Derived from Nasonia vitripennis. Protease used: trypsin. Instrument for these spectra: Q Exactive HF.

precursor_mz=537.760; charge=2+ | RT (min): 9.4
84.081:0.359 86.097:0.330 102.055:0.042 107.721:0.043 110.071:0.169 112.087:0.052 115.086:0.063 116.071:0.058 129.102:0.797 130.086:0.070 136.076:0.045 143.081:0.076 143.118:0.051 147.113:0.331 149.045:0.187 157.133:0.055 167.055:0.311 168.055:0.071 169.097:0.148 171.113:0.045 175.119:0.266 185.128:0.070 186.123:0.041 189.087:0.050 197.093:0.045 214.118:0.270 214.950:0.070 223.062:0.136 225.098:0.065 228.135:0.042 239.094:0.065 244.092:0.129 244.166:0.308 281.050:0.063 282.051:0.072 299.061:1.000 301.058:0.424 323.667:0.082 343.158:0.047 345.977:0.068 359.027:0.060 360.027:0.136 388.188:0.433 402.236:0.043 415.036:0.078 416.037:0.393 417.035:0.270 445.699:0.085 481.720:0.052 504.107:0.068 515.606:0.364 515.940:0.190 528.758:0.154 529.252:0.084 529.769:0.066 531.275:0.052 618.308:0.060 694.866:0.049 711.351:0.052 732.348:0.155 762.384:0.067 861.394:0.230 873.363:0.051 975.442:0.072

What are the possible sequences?
- VNENSESAPK (prob. 0.90)

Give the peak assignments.
- imm. K-NH3, 84.081
- imm. E, 102.055
- y1-H2O, 129.102
- y1-NH3, 130.086
- y1, 147.113
- a2, 186.123
- b2-NH3, 197.093
- b2, 214.118
- y2, 244.166
- b3, 343.158
- y4, 402.236
- prec-H2O^2, 528.758
- prec-NH3^2, 529.252
- y5, 531.275
- y6, 618.308
- y7, 732.348
- y8, 861.394
- y9, 975.442